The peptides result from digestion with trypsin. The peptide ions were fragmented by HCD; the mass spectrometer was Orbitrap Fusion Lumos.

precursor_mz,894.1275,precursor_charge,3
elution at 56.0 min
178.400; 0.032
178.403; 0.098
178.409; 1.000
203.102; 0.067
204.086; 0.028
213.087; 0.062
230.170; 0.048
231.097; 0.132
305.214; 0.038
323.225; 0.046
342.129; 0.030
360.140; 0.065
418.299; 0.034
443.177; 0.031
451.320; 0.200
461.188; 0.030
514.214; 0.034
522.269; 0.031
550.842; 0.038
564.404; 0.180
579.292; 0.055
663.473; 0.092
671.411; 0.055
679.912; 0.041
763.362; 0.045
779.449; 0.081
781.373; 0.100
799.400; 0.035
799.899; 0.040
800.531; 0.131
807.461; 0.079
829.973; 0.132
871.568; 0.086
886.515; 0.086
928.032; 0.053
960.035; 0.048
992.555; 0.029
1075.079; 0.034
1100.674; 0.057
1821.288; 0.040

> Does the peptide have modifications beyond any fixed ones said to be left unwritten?
Yes, it carries oxidation on M8 and a TMTpro tag on K21.

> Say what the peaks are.
203.102 a2; 213.087 b2-H2O; 231.097 b2; 305.214 intact tag; 342.129 b3-H2O; 360.140 b3; 443.177 b4-H2O; 451.320 y1; 461.188 b4; 514.214 b5-H2O; 550.842 y7²⁺; 564.404 y2; 663.473 y3; 671.411 y9²⁺; 779.449 y11²⁺; 800.531 y4; 829.973 y12²⁺; 871.568 y5; 886.515 y13²⁺; 928.032 y14-CH4SO²⁺; 960.035 y14²⁺; 1075.079 y16²⁺; 1100.674 y7

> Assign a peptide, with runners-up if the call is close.
TEETATEM[Oxidation]LTSELQTQAHVIK[TMTpro], probability 99%

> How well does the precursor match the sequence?
The mass error is +0.3 ppm, as the calculated m/z is 894.1272.

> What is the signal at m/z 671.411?
m/z 671.411 is due to y9²⁺, that is, the last 9 residues (LQTQAHVIK), charge 2+.

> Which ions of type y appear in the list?
y1, y2, y3, y4, y5, y7, y9, y11, y12, y13, y14 and y16.

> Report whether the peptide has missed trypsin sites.
Count: 0.